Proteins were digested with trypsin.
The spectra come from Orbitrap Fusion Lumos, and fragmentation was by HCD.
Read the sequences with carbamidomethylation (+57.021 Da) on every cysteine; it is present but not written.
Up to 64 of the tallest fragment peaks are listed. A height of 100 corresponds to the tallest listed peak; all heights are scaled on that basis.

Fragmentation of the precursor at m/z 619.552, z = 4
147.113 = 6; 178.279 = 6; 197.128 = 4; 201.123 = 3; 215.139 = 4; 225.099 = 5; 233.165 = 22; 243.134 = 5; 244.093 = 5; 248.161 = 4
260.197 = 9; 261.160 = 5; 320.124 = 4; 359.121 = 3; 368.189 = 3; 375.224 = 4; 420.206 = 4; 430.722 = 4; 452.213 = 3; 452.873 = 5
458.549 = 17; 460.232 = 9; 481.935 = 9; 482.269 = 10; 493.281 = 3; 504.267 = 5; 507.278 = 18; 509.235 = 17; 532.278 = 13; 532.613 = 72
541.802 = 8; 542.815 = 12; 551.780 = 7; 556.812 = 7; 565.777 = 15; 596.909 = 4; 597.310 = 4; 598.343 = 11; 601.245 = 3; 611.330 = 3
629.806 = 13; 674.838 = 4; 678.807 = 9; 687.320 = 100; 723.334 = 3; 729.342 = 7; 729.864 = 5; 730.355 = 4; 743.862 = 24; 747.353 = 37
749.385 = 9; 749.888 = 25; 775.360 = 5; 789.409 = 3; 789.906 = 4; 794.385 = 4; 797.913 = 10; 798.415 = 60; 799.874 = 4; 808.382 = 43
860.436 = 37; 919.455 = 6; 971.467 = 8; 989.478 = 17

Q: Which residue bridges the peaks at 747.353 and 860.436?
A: Observed difference: 113.083. Matching residue: leucine or isoleucine (L/I). Residue mass: 113.084.

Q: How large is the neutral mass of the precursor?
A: 2474.179 Da. Working: subtract the proton mass 1.00728 from the m/z, then multiply by 4.

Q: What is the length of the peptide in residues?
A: Residues: 20.

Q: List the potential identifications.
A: SHQREHQNIQDLEIENEDLK - confident, 99%

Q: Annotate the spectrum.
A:
| m/z | ion |
|---|---|
| 147.113 | y(1) |
| 215.139 | int LE-CO |
| 225.099 | b(2) |
| 243.134 | int LE |
| 244.093 | int QD |
| 260.197 | y(2) |
| 359.121 | int NED |
| 375.224 | y(3) |
| 420.206 | b(10)+++ |
| 430.722 | y(7)++ |
| 452.213 | b(7)++ |
| 458.549 | b(11)+++ |
| 504.267 | y(4) |
| 509.235 | b(8)++ |
| 551.780 | y(9)++ |
| 565.777 | b(9)++ |
| 629.806 | b(10)++ |
| 678.807 | b(11)-NH3++ |
| 687.320 | b(11)++ |
| 729.342 | y(6)-H2O |
| 729.864 | y(12)++ |
| 743.862 | b(12)++ |
| 747.353 | y(6) |
| 775.360 | b(6) |
| 799.874 | b(13)-NH3++ |
| 808.382 | b(13)++ |
| 860.436 | y(7) |
| 919.455 | y(15)++ |
| 971.467 | y(8)-H2O |
| 989.478 | y(8) |

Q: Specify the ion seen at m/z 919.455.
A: At m/z 919.455: y(15)++, corresponding to the last 15 residues (HQNIQDLEIENEDLK), charge 2+.

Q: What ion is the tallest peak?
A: m/z: 687.320 | Ion: b(11)++ | Description: the first 11 residues (SHQREHQNIQD), charge 2+